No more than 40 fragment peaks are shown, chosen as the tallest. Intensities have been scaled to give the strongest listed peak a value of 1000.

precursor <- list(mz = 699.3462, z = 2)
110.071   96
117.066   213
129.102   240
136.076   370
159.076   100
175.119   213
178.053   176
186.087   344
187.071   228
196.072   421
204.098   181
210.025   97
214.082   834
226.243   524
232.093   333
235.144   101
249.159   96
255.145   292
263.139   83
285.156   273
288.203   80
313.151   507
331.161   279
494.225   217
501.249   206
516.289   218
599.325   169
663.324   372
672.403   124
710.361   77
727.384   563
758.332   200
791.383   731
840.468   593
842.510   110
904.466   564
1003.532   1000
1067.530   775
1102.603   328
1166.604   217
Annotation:
1003.532	y8-CH4SO+
214.082	b2-H2O+
1067.530	y8+
791.383	y6+
840.468	y7-CH4SO+
904.466	y7+
727.384	y6-CH4SO+
313.151	b3-H2O+
663.324	y5+
136.076	imm. Y
232.093	b2+
1102.603	y9-CH4SO+
331.161	b3+
516.289	y4+
494.225	b4+
1166.604	y9+
117.066	a1+
175.119	y1+
204.098	a2+
599.325	y5-CH4SO+
235.144	int(VY-CO)
263.139	int(VY)
288.203	y2+
Matches:
- [Carbamidomethyl]-SSVYLQM[Oxidation]NNLR (70%)
Observed mass: 1396.678 Da

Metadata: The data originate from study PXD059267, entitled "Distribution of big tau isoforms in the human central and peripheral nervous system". The sample originates from Homo sapiens. The digesting enzyme was trypsin. Instrument = Orbitrap Exploris 480; fragmentation = HCD.